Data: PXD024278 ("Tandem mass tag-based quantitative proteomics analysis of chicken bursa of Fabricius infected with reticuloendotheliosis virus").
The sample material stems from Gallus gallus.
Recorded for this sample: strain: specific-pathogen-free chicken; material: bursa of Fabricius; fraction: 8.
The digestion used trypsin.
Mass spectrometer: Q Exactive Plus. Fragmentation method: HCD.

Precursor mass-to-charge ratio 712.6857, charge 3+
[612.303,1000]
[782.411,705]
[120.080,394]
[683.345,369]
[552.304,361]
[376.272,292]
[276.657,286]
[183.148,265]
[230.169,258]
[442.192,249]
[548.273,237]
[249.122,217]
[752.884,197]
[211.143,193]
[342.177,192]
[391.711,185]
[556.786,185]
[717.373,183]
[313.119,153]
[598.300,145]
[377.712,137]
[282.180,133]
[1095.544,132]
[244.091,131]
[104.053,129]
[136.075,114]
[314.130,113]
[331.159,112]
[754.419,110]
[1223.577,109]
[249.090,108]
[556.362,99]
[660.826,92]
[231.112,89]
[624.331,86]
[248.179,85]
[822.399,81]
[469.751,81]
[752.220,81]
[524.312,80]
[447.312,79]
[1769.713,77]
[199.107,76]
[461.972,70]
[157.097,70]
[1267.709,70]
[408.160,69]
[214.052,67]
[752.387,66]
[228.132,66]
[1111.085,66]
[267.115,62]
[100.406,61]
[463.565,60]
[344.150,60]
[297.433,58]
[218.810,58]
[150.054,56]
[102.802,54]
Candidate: [TMT6plex]-GAGHMVPTDQPLAAFTM[Oxidation]F
Probability: 99%
Mods: a TMT 6/10/11-plex tag on the N-terminus and oxidation on M17
Error: -1.4 ppm
Matched intensity: 68%
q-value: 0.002
Protein: Lysosomal protective protein (CTSA, A0A8V0YMN1)
Organism: Gallus gallus
Observed mass: 2135.035 Da
Peptide ends: one end was not made by the enzyme
Peaks accounted for:
* 104.05 = Imm-M
* 120.08 = Imm-F
* 183.15 = int. PL-CO
* 199.11 = int. PT
* 211.14 = int. PL
* 230.17 = intact tag
* 244.09 = int. DQ
* 249.09 = int. TM[Oxidation]
* 249.12 = y(2)-CH4SO
* 276.66 = b(4)(2+)
* 282.18 = int. PLA
* 313.12 = y(2)
* 342.18 = b(5)(2+)
* 391.71 = b(6)(2+)
* 442.19 = int. PTDQ
* 524.31 = a(4)
* 548.27 = b(9)(2+)
* 552.30 = b(4)
* 612.30 = b(10)(2+)
* 660.83 = b(11)(2+)
* 683.35 = b(5)
* 717.37 = b(12)(2+)
* 752.88 = b(13)(2+)
* 754.42 = a(6)
* 782.41 = b(6)
* 1095.54 = b(9)